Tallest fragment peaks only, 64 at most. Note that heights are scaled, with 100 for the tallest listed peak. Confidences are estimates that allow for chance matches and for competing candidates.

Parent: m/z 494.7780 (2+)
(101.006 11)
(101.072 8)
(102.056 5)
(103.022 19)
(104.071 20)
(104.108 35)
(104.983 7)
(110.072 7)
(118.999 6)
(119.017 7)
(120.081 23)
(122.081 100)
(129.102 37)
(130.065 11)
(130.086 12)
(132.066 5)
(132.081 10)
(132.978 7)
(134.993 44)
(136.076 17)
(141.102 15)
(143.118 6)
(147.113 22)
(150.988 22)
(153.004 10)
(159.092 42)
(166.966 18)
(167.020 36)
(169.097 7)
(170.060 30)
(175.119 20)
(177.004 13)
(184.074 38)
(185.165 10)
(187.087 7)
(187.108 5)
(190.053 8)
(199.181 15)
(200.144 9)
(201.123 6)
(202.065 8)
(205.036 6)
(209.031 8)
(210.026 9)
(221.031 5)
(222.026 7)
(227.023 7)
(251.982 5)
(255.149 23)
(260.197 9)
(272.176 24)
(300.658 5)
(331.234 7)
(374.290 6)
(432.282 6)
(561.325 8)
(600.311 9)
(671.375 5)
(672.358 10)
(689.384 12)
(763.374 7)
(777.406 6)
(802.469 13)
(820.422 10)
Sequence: WLQETALK 0.99
Monoisotopic mass: 987.5389 Da
Bond coverage: 7 of 7
Measured neutral mass: 987.541 Da
Labelled peaks: y1 147.113, y2 260.197, y3 331.234, y4 432.282, y5 561.325, y6 689.384, y7 802.469, y1-H2O 129.102, y1-NH3 130.086, y6-H2O 671.375, y6-NH3 672.358, a2 272.176, imm. Q 101.072, imm. E 102.056, imm. W 159.092

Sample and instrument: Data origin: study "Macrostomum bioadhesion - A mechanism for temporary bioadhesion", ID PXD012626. Taxon: Macrostomum lignano. Digestion protease: trypsin. The mass spectrometer used was Q Exactive, with HCD as the fragmentation method.